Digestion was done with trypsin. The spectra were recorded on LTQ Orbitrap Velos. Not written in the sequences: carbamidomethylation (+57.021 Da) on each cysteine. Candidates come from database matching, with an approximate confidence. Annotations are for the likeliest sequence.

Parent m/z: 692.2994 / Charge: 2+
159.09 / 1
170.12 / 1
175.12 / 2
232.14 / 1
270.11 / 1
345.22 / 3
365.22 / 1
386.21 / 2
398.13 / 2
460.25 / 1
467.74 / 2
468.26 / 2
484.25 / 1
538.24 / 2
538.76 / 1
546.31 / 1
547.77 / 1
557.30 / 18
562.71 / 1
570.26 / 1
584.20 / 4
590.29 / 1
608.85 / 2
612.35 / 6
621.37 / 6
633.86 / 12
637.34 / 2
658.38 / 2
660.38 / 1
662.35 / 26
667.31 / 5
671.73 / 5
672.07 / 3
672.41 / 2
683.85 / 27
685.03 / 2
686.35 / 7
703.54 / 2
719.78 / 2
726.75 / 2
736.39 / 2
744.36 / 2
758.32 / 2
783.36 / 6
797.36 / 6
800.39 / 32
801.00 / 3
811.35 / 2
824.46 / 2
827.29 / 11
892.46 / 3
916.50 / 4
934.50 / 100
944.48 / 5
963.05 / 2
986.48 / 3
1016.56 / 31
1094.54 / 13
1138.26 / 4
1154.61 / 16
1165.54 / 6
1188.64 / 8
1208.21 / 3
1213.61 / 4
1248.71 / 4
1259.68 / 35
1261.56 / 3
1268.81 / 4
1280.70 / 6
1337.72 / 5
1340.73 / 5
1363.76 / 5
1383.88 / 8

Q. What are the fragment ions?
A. {"y(7)": 800.39, "y(5)": 557.30, "b(7)": 827.29, "y(6)": 686.35, "y(7)-NH3": 783.36, "b(5)": 584.20, "y(8)": 986.48, "y(3)": 345.22, "b(4)": 398.13, "y(1)": 175.12, "immonium W": 159.09, "y(4)": 460.25, "y(2)": 232.14}

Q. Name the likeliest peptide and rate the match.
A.
1. (-17.03)-QNDGWNEPDLGR, probability 0.99

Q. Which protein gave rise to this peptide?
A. Phosphatidic acid phosphatase type 2/haloperoxidase domain-containing protein (LOC112287216, A9RW44), residues 6 to 17.

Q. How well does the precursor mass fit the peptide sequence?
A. The m/z should be 692.2998 in theory, so the error is -0.6 ppm.

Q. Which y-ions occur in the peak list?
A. y1, y2, y3, y4, y5, y6, y7 and y8.